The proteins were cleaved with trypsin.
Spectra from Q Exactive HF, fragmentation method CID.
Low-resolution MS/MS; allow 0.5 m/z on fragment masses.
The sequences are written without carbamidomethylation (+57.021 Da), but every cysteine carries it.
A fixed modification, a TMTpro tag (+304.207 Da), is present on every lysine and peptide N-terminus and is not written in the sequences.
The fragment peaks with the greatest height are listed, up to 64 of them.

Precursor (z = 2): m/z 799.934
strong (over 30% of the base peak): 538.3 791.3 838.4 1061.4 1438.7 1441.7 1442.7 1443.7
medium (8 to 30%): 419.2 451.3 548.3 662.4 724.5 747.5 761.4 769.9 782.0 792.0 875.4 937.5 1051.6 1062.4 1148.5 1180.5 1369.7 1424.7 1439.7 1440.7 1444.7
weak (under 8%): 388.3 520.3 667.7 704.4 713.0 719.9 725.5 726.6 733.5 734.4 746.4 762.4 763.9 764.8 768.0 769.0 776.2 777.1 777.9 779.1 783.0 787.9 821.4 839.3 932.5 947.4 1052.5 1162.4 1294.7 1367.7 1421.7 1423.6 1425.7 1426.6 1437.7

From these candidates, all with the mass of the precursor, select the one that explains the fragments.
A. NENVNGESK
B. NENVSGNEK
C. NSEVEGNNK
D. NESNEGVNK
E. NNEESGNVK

The answer is NENVNGESK, option A. Matches among the b and y ions: 16 for A, 10 for B, 5 for C, 6 for D and 7 for E.

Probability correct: 0.99
Interpreted peaks:
* 791.3 = precursor-H2O++
* 1061.4 = b7
* 838.4 = y5
* 538.3 = y2
* 761.4 = b4
* 724.5 = y4
* 1051.6 = y7
* 875.4 = b5
* 662.4 = b3
* 548.3 = b2
* 1180.5 = y8
* 451.3 = y1
* 937.5 = y6
* 419.2 = b1
* 1148.5 = b8
* 1062.4 = b7 isotope
* 762.4 = b4 isotope
* 733.5 = a4
* 725.5 = y4 isotope
* 821.4 = y5-NH3
* 1052.5 = y7 isotope
* 932.5 = b6
* 839.3 = y5 isotope